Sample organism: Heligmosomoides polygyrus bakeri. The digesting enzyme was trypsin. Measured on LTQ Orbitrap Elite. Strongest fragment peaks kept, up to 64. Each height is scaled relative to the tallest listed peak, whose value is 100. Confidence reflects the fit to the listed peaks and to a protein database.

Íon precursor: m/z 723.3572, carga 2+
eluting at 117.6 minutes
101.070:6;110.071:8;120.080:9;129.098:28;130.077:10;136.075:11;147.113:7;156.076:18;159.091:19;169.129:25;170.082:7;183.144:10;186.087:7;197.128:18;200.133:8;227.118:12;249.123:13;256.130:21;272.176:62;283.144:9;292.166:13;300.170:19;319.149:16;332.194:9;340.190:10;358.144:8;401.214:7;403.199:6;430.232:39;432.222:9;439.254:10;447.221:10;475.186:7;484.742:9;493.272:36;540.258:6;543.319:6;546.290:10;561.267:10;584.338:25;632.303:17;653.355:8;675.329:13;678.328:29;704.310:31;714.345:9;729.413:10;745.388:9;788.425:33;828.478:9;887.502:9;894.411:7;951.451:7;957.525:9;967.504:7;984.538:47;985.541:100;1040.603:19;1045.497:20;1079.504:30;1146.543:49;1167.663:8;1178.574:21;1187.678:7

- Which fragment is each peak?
  156.076 (y1 +H); 432.222 (y3 +LY); 561.267 (y4 +E); 632.303 (y5 +A); 745.388 (y6 +L); 1045.497 (y9 +GDQ); 1146.543 (y10 +T); 300.170 (b2 +WL); 401.214 (b3 +T); 272.176 (a2); 714.345 (p-18(2+)); 101.070 (imm Q); 110.071 (imm H); 136.075 (imm Y); 159.091 (imm W)

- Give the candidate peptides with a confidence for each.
  WLTGDQLAELYH 0.99

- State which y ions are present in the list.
  y1, y3, y4, y5, y6, y9 and y10.